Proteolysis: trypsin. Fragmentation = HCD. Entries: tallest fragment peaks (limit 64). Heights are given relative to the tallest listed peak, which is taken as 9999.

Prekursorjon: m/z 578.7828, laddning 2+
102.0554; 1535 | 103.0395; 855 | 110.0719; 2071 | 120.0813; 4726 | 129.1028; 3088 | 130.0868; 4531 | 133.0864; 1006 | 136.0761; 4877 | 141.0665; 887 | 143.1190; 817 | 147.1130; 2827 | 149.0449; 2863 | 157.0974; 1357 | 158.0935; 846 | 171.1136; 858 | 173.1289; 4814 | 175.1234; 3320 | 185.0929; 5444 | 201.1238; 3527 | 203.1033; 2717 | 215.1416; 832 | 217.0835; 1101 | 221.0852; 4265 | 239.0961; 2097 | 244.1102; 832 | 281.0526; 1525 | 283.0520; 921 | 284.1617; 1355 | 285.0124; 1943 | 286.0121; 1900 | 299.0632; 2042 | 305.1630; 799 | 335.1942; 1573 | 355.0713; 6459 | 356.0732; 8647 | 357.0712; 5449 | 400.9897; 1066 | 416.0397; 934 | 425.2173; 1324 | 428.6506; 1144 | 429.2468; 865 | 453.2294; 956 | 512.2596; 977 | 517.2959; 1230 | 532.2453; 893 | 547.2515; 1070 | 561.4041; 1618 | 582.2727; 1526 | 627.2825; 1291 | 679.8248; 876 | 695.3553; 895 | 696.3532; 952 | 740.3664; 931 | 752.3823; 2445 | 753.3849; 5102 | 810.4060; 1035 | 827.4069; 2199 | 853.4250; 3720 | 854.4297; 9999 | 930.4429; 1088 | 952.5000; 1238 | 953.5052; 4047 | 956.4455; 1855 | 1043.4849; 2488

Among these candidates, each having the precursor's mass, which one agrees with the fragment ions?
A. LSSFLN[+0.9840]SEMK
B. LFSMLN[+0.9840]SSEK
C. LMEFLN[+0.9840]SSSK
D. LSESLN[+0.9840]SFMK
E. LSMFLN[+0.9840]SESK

(D)

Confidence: 0.99
Fragment matches:
102.06 → imm(E)
120.08 → imm(F)
129.10 → y1-H2O
130.09 → y1-NH3
147.11 → y1
173.13 → a2
201.12 → b2
425.22 → y3
512.26 → y4
627.28 → y5
740.37 → y6
827.41 → y7
956.45 → y8
1043.48 → y9